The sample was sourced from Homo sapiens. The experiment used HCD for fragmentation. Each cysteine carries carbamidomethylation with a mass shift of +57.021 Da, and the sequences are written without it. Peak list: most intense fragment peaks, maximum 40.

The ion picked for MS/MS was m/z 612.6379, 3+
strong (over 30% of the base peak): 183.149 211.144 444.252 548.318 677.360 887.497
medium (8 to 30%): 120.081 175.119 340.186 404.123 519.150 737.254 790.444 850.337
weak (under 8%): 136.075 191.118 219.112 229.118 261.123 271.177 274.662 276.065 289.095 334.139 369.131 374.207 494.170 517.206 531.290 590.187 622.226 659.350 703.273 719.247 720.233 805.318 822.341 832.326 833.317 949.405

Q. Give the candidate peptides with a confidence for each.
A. FADCQDLVPLEPYLR 99%

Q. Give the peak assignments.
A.
175.119  y1
548.318  y4
274.662  y4^2
677.360  y5
790.444  y6
887.497  y7
444.252  y7^2
219.112  b2
334.139  b3
494.170  b4
622.226  b5
737.254  b6
850.337  b7
949.405  b8
271.177  y2-NH3
531.290  y4-NH3
659.350  y5-H2O
719.247  b6-H2O
720.233  b6-NH3
832.326  b7-H2O
833.317  b7-NH3
191.118  a2
822.341  a7
183.149  internal PL-CO
211.144  internal PL
229.118  internal DL
261.123  internal PY
276.065  internal DC
289.095  internal CQ
340.186  internal PLE
374.207  internal PYL
404.123  internal DCQ
517.206  internal CQDL
519.150  internal DCQD
120.081  F immonium
136.075  Y immonium